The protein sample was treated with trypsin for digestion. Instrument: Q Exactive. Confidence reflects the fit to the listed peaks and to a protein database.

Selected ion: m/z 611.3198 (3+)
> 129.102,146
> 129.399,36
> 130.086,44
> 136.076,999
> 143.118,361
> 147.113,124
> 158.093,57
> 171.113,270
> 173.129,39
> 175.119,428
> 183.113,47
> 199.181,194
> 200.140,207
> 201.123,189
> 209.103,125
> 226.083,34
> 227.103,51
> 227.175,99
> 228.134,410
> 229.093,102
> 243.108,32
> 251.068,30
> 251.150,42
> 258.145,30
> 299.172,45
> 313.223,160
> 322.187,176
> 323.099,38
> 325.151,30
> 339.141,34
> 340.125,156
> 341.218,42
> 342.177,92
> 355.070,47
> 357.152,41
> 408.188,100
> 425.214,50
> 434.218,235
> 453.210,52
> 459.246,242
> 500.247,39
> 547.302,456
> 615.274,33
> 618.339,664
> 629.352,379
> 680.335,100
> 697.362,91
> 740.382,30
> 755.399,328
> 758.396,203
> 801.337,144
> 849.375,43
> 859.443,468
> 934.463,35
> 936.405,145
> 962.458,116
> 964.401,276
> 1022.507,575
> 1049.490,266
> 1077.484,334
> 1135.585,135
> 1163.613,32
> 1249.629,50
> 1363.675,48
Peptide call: IGGIQNNIYTEGLHFR
Chance of being right: 99%
PTMs: none
Chemical formula: C82H126N24O24
Mass error: -0.1 ppm
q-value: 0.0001
Neutral mass: 1830.938 Da
Order not fixed by the main ion series: I1-G2, G12-L13
Annotation:
Y immonium 136.076
a2+ 143.118
y1-NH3+ 158.093
b2+ 171.113
y1+ 175.119
a3+ 200.140
b3+ 228.134
internal-NN 229.093
internal-QN 243.108
internal-LH 251.150
internal-GIQ 299.172
a4+ 313.223
y2+ 322.187
b4+ 341.218
internal-NNI 342.177
internal-QNN 357.152
y3+ 459.246
y5+ 629.352
b7-NH3+ 680.335
b7+ 697.362
y6-H2O+ 740.382
y6+ 758.396
y7+ 859.443
y8+ 1022.507
y9+ 1135.585
y10+ 1249.629
y11+ 1363.675